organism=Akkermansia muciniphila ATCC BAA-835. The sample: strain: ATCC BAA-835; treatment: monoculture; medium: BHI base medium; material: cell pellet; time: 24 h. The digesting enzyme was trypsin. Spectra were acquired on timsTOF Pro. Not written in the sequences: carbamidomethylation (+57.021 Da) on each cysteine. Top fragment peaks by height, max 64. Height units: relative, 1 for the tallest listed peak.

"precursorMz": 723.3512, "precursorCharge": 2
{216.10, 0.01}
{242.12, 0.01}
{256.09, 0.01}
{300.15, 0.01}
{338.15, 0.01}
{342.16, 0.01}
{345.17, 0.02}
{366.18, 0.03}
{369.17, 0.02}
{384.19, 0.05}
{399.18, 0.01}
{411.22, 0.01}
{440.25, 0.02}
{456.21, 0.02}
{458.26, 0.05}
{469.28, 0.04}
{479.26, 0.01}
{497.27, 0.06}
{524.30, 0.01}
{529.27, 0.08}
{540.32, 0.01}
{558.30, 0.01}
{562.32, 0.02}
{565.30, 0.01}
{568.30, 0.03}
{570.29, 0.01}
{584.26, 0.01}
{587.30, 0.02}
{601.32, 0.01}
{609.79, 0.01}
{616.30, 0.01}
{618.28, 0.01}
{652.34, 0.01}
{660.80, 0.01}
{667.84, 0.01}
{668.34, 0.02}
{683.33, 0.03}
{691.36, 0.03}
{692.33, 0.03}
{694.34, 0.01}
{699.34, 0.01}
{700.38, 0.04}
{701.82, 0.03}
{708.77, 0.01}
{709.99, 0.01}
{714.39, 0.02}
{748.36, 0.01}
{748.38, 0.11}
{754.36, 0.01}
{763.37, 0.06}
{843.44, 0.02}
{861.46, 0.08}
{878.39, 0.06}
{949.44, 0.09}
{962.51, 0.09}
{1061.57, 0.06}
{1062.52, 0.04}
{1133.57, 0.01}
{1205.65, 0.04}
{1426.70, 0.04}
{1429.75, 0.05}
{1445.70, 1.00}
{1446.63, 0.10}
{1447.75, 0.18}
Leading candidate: PGSAALADAYPDAAR (very high, 99%)
Modifications: none
Molecular formula: C62H96N18O22
Monoisotopic mass: 1444.6947 Da
Matched intensity: 54%
Backbone bonds with an ion: 8 of 14
Protein match: Uncharacterized protein (Amuc_1473, B2UL22)
Residues: 189-203
Precursor neutral mass: 1444.688 Da
Order taken from the database: P1-S3, P11-R15
Fragment ions: 242.12 = b3, 366.18 = b5-H2O, 384.19 = b5, 469.28 = a6, 479.26 = b6-H2O, 497.27 = b6, 529.27 = y5, 683.33 = b8, 692.33 = y6, 754.36 = b9, 763.37 = y7, 878.39 = y8, 949.44 = y9, 1062.52 = y10, 1133.57 = y11, 1445.70 = prec